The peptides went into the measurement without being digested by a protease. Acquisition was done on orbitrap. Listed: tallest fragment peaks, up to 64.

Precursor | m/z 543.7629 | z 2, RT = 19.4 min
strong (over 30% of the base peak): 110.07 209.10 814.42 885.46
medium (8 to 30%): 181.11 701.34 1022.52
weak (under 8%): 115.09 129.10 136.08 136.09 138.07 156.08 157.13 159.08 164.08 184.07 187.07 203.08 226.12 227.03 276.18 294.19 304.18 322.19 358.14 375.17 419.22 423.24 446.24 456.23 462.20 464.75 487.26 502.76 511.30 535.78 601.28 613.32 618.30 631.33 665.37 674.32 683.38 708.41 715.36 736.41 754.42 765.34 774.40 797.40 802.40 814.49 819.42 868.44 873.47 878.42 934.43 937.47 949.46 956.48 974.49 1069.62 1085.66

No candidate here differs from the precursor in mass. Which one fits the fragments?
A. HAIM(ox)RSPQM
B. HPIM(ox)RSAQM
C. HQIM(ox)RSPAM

Choose A, HAIM(ox)RSPQM. b and y ions with a match: 9 for A, 2 for B and 2 for C.

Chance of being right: 0.99
Annotated peaks: H immonium = 110.07, a2 = 181.11, b2 = 209.10, internal PQ = 226.12, a3 = 294.19, b3-H2O = 304.18, b3 = 322.19, y3-NH3 = 358.14, y3 = 375.17, y4 = 462.20, y5-NH3 = 601.28, y5 = 618.30, y6-CH4SO = 701.34, y6 = 765.34, y7-CH4SO = 814.42, b8-CH4SO = 873.47, y7 = 878.42, y8-CH4SO = 885.46, b8 = 937.47, y8 = 949.46